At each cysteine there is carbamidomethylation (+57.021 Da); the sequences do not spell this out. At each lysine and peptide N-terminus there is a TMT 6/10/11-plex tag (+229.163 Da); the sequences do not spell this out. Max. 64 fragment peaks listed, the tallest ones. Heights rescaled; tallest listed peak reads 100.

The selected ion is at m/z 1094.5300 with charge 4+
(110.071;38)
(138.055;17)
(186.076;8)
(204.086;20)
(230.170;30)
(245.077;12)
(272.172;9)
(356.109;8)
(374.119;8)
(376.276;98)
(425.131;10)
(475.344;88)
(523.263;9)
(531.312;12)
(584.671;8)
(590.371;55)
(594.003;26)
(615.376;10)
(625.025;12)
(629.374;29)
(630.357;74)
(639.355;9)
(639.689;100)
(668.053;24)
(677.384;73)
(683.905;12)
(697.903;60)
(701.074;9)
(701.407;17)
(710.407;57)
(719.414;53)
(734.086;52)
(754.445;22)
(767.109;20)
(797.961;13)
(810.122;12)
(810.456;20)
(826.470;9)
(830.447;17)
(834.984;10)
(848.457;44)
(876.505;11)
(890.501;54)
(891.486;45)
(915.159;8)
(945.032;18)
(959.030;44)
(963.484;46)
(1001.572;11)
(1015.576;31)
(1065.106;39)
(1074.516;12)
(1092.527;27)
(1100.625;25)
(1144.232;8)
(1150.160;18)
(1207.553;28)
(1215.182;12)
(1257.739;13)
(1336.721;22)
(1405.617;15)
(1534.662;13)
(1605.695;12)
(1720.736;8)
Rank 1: LKCGSGPVHISGQHLVAVEEDAES[Phospho]EDEDEEDVK (confidence 99%)
Mods: phosphorylation on S24 | Theoretical neutral mass: 4374.0819 Da
Peak labels:
376.28 y1+
475.34 y2+
590.37 y3+
719.41 y4+
848.46 y5+
963.48 y6+
1092.53 y7+
1207.55 y8+
531.31 b6++
1257.74 b8+
629.37 b8++
697.90 b9++
754.45 b10++
797.96 b11++
826.47 b12++
890.50 b13++
594.00 b13+++
959.03 b14++
639.69 b14+++
1015.58 b15++
677.38 b15+++
1065.11 b16++
710.41 b16+++
1100.63 b17++
734.09 b17+++
1150.16 b18++
767.11 b18+++
810.12 b19+++
1336.72 b21++
891.49 b21+++
915.16 b22+++
701.41 y4-H2O+
830.45 y5-H2O+
1074.52 y7-H2O+
1405.62 y10-H3PO4+
1534.66 y11-H3PO4+
1605.70 y12-H3PO4+
1720.74 y13-H3PO4+
245.08 ED internal
356.11 EED-H2O internal
374.12 EED internal
110.07 immonium H
230.17 tag ion
810.46 b19+++ iso1

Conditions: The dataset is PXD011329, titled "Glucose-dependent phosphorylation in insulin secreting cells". Taxon: Rattus norvegicus. The sample: strain: INS-1E; material: cell lysate; medium: Krebs-Ringer bicarbonate HEPES buffer; extract: TiO2 phosphopeptide-enriched; multiplexed conditions: high glucose 16.7 mM and low glucose 2.5 mM at 5, 30 and 60 min. Proteins were proteolysed with trypsin. The instrument was LTQ Orbitrap Elite.